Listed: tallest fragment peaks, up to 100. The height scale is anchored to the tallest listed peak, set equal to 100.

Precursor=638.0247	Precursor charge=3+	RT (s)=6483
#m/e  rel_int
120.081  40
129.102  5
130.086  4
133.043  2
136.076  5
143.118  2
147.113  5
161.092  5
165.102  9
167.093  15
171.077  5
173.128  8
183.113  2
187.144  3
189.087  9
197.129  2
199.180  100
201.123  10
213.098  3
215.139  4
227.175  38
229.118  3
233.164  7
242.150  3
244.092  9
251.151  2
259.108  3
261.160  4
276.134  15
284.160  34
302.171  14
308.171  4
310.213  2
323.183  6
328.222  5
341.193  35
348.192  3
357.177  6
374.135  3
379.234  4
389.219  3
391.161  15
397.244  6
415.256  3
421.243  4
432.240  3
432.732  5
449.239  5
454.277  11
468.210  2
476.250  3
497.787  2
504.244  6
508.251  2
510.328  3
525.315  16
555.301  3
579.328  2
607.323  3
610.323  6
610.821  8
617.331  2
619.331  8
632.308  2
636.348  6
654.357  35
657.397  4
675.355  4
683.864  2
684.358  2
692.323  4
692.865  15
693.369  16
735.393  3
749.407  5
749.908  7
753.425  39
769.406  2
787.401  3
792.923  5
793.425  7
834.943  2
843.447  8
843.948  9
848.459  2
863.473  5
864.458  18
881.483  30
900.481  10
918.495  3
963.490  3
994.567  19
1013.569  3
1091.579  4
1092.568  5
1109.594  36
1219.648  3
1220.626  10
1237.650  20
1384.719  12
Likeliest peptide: LLTSLFQDLQVEALH(+57.02)K (strong, 90%)
Mods: carbamidomethylation on H15
Molecular formula: C87H142N22O26
Calculated mass: 1911.0466 Da
Error: +3.0 ppm
Explained intensity: 90%
Bond coverage: 14 of 15
Neutral mass: 1911.052 Da
Order not fixed by the main ion series: none
Fragment ions: 199.180: a2, 120.081: Imm-F, 753.425: y6, 227.175: b2, 1109.594: y9, 654.357: y5, 341.193: y2, 284.160: internal LTS-18, 881.483: y7, 1237.650: y10, 994.567: y8, 864.458: y7-17, 525.315: y4, 693.369: y11^2 iso1, 692.865: y11^2, 276.134: internal FQ, 391.161: internal FQD, 302.171: internal LTS, 1384.719: y11, 454.277: y3, 201.123: internal SL, 1220.626: y10-17, 900.481: b8-18, 189.087: internal TS, 843.948: y14^2 iso1, 244.092: internal QD, 610.821: y10-17^2, 843.447: y14^2, 173.128: internal SL-28, 619.331: y10^2, 793.425: y13^2 iso1, 233.164: internal LF-28, 749.908: y12^2 iso1, 357.177: internal QDL, 323.183: y2-18, 504.244: internal LFQD, 397.244: b4-18, 636.348: y5-18, 610.323: y10-18^2, 749.407: y12^2, 147.113: y1, 432.732: y7-17^2, 449.239: internal TSLF, 328.222: b3, 863.473: y7-18, 1092.568: y9-17, 171.077: internal TS-18, 161.092: internal TS-28, 792.923: y13^2, 129.102: y1-18, 215.139: internal LT, 1091.579: y9-18, 261.160: internal LF, 308.171: internal LH(+57.02), 130.086: y1-17, 657.397: b6-18, 348.192: internal SLF, 242.150: internal LQ, 510.328: b5-18, 555.301: y9^2, 476.250: internal SLFQ, 1219.648: y10-18, 918.495: b8, 389.219: internal LFQ, 187.144: internal LT-28, 432.240: y7-18^2, 1013.569: b9-18, 229.118: internal DL, 415.256: b4, 310.213: b3-18, 197.129: internal LT-18, 684.358: y11-17^2, 497.787: y8^2, 183.113: internal SL-18, 508.251: internal EALH(+57.02), 683.864: y11-18^2

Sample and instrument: Peptides were produced with trypsin as the protease. Which instrument and fragmentation? Orbitrap Exploris 480 and HCD.